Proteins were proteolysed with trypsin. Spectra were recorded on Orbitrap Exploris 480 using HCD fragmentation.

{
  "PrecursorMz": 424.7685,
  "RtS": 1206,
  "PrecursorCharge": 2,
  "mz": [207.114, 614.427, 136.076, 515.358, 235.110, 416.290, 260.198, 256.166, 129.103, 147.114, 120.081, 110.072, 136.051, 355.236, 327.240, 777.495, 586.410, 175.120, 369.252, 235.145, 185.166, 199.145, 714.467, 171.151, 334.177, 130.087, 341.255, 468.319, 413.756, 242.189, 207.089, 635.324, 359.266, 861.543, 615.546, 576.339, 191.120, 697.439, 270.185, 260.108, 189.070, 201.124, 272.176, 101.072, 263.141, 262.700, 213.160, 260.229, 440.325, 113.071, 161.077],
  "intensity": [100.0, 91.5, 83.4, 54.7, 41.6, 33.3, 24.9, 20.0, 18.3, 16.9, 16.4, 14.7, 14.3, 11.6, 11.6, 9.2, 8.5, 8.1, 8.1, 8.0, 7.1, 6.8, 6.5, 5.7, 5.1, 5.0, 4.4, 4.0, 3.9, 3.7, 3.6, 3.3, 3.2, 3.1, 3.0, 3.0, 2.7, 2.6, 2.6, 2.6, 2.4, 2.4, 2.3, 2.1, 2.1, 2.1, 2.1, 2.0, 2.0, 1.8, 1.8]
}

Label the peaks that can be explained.
147.114 [y1]; 260.198 [y2]; 359.266 [y3]; 416.290 [y4]; 515.358 [y5]; 614.427 [y6]; 777.495 [y7]; 235.110 [b2]; 334.177 [b3]; 129.103 [y1-H2O]; 130.087 [y1-NH3]; 242.189 [y2-H2O]; 341.255 [y3-H2O]; 207.114 [a2]; 171.151 [internal VV-CO]; 185.166 [internal VL-CO]; 199.145 [internal VV]; 213.160 [internal VL]; 235.145 [internal YV-CO]; 256.166 [internal VVG]; 263.141 [internal YV]; 355.236 [internal VVGV]; 369.252 [internal VGVL]; 136.076 [immonium Y]

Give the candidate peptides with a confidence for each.
AYVVGVLK, 99%

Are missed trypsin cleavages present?
There are none.

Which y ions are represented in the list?
y1, y2, y3, y4, y5, y6 and y7.